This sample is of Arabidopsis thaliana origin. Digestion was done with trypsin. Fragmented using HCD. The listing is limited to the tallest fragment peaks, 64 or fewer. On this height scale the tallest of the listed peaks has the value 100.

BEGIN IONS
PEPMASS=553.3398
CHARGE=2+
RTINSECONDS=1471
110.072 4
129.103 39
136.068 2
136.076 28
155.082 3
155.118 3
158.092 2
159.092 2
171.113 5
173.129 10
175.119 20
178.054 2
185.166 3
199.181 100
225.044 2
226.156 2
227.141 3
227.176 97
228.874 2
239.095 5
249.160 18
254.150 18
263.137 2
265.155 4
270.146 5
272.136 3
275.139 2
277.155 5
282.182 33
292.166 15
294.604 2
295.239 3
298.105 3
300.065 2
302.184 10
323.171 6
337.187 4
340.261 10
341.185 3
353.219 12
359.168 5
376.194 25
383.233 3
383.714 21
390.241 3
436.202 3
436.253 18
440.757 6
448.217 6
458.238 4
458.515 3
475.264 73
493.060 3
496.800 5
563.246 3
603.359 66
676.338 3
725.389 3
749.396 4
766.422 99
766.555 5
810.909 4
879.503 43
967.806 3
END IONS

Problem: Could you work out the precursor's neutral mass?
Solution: Neutral mass: 1104.665 Da; formula: (m/z − 1.00728) × 2.

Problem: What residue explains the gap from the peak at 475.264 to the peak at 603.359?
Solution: The spacing of 128.095 matches lysine (K), whose residue mass is 128.095.

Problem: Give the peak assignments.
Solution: 175.12 is y1 | 376.19 is y3 | 475.26 is y4 | 603.36 is y5 | 302.18 is y5^2 | 766.42 is y6 | 383.71 is y6^2 | 879.50 is y7 | 496.80 is y8^2 | 227.18 is b2 | 340.26 is b3 | 158.09 is y1-NH3 | 272.14 is y2-NH3 | 359.17 is y3-NH3 | 458.24 is y4-NH3 | 749.40 is y6-NH3 | 199.18 is a2 | 249.16 is internal IY-CO | 277.16 is internal IY | 292.17 is internal YK | 390.24 is internal LIY | 136.08 is imm. Y

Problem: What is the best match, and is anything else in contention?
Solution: LLIYKVSNR
How sure: firm, 99%

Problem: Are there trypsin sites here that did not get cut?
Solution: Missed cleavage count: 1; located after K5.